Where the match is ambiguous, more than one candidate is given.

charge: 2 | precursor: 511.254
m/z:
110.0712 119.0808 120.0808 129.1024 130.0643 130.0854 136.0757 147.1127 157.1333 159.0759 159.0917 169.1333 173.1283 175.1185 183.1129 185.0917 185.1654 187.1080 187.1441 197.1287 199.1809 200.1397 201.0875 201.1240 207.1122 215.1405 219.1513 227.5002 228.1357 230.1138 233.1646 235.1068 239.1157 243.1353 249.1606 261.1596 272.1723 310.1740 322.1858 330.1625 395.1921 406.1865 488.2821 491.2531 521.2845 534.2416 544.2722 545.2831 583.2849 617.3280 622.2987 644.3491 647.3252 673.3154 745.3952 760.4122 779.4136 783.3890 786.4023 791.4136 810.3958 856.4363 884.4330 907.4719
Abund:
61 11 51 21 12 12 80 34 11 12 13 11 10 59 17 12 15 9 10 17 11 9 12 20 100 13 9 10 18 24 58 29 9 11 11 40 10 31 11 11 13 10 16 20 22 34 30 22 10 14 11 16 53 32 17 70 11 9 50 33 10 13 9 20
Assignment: AYLESFYK as its M+1 isotope
Reliability: leaning
Other possibilities: HTFWQFR, doubtful
Another sequence also explains some of the peaks.
Neutral mass: 1020.493 Da (M+1 peak)
Matched peaks for the first candidate: {"immonium F": 120.0808, "y1-H2O": 129.1024, "y1-NH3": 130.0854, "immonium Y": 136.0757, "y1": 147.1127, "a2": 207.1122, "b2": 235.1068, "y2": 310.1740, "internal-LES": 330.1625, "y4": 544.2722, "y5": 673.3154, "y6": 786.4023}

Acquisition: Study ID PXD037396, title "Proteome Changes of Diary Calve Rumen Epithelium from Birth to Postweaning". The sample comes from Bos taurus. Experimental condition: strain: Holstein; material: rumen epithelium. The digest was prepared with trypsin. Recorded with HCD fragmentation (instrument: Q Exactive HF).